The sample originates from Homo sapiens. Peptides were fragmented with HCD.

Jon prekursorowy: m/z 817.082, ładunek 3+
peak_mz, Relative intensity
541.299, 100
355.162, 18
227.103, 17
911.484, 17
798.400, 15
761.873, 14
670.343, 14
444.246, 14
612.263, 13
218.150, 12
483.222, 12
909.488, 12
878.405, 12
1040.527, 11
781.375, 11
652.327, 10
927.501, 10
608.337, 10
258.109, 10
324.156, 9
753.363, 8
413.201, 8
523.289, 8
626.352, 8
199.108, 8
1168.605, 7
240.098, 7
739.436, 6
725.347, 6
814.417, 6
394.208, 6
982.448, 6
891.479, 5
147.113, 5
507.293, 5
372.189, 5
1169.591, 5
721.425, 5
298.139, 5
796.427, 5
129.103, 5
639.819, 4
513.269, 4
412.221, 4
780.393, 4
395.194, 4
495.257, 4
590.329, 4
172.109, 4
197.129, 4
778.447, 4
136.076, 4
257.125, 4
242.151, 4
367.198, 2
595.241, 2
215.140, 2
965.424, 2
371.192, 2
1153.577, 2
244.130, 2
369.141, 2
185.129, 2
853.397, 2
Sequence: LTSGPGLLGMPEQQELQEPPEAK (99%)
Mods: none; Matched intensity: 81%; Bonds covered: 13 of 22; From protein: P2X purinoceptor 5 (P2RX5, Q93086); Organism: Homo sapiens
Fragment annotation: {"y1": 147.113, "y2": 218.150, "y4": 444.246, "y5": 541.299, "y6": 670.343, "y7": 798.400, "y8": 911.484, "y9": 1040.527, "y13++": 761.873, "b2": 215.140, "b6": 513.269, "b7": 626.352, "b8": 739.436, "b10": 927.501, "y1-H2O": 129.103, "y5-H2O": 523.289, "y6-H2O": 652.327, "y7-H2O": 780.393, "y7-NH3": 781.375, "y11-H2O++": 639.819, "y13-NH3++": 753.363, "b2-H2O": 197.129, "b6-H2O": 495.257, "b7-H2O": 608.337, "b8-H2O": 721.425, "b9-H2O": 778.447, "b10-H2O": 909.488, "int. PE-CO": 199.108, "int. PE": 227.103, "int. EQ-H2O": 240.098, "int. LQ": 242.151, "int. QQ": 257.125, "int. EQ": 258.109, "int. PEA": 298.139, "int. EPP": 324.156, "int. PEQ": 355.162, "int. QEL": 371.192, "int. PPEA": 395.194, "int. PEQQ": 483.222, "int. PEQQE": 612.263, "int. PEQQEL": 725.347}